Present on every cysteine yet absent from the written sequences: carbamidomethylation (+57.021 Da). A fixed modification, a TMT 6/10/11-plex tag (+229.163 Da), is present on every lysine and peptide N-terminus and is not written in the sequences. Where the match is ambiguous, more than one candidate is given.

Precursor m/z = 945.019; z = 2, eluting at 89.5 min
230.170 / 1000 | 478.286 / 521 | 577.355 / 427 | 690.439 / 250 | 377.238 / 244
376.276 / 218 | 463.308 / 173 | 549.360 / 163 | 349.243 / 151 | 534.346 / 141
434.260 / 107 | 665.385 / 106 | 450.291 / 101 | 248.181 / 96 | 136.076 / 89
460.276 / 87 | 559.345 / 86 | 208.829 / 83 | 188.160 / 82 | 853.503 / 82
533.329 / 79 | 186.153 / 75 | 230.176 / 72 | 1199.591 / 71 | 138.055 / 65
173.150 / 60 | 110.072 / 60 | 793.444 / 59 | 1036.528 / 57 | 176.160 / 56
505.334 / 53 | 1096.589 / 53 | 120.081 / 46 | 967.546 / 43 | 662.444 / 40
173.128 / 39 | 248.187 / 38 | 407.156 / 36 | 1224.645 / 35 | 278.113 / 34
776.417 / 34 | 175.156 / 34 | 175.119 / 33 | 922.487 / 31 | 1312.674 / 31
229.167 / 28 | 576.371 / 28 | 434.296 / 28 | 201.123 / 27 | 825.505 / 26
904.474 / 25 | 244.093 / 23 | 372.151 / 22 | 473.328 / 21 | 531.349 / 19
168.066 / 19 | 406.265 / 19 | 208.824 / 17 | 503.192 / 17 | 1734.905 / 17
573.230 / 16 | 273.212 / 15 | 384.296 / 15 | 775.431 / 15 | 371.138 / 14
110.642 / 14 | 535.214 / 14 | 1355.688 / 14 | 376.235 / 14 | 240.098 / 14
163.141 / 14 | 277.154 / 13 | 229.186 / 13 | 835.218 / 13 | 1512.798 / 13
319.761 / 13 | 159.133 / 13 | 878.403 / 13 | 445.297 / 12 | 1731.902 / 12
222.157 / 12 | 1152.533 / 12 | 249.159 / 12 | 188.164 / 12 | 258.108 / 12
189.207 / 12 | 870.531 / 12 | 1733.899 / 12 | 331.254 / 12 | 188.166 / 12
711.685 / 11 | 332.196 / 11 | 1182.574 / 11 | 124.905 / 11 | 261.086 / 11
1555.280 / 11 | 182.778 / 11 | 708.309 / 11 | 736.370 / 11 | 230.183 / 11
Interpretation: FTVIYNEQMASK
Reliability: very strong, 99%
Modified residues: only the fixed ones
Formula: C80[13C]8H139N17[15N]2O24S
Calculated mass: 1888.0170 Da
Organism: Homo sapiens
Marked peaks: 120.081 is imm. F | 136.076 is imm. Y | 173.128 is internal TV-CO | 201.123 is internal TV | 230.170 is intact tag | 240.098 is internal EQ-H2O | 244.093 is internal NE | 249.159 is internal IY-CO | 258.108 is internal EQ | 277.154 is internal IY | 278.113 is internal YN | 349.243 is a1 | 372.151 is internal NEQ | 376.276 is y1 | 377.238 is b1 | 407.156 is internal YNE | 445.297 is y2-H2O | 450.291 is a2 | 460.276 is b2-H2O | 463.308 is y2 | 478.286 is b2 | 503.192 is internal NEQM | 534.346 is y3 | 535.214 is internal YNEQ | 549.360 is a3 | 559.345 is b3-H2O | 577.355 is b3 | 662.444 is a4 | 665.385 is y4 | 690.439 is b4 | 775.431 is y5-H2O | 776.417 is y5-NH3 | 793.444 is y5 | 825.505 is a5 | 853.503 is b5 | 904.474 is y6-H2O | 922.487 is y6 | 967.546 is b6 | 1036.528 is y7 | 1096.589 is b7 | 1182.574 is y8-NH3 | 1199.591 is y8 | 1224.645 is b8 | 1312.674 is y9 | 1355.688 is b9 | 1512.798 is y11

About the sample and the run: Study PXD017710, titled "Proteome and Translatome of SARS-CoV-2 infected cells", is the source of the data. Sample from Homo sapiens. The sample: run type: fraction series; material: cells; fraction: 6. The proteins had been digested by trypsin. The mass spectrometer used was Q Exactive HF, with HCD as the fragmentation method.